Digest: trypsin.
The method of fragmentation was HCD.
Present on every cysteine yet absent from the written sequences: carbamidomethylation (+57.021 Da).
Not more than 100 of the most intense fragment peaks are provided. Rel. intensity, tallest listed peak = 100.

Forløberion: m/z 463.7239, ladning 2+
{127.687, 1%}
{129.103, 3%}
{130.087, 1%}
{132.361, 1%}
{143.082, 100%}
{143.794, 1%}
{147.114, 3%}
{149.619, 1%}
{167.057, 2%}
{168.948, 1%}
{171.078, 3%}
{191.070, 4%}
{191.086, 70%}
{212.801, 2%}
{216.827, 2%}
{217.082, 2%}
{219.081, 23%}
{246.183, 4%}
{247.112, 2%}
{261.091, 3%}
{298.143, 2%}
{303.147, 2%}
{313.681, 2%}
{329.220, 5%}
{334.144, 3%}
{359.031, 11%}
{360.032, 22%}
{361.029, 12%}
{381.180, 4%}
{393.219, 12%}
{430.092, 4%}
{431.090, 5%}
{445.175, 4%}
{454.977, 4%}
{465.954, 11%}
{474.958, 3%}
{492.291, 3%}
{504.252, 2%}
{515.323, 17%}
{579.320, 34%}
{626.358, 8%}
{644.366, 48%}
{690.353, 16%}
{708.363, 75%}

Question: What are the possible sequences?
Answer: SMESVM[+15.9949]VK
Assignment confidence: confident, 99%
Could also be: none found

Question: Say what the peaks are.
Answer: y1 at 147.114; y2 at 246.183; y3 at 393.219; y4 at 492.291; y5 at 579.320; y6 at 708.363; b2 at 219.081; y1-H2O at 129.103; y1-NH3 at 130.087; y3-CH4SO at 329.220; y5-CH4SO at 515.323; y6-CH4SO at 644.366; y6-H2O at 690.353; a2 at 191.086; int(ES) at 217.082; int(VM[+15.9949]) at 247.112; int(ME) at 261.091; int(SVM[+15.9949]) at 334.144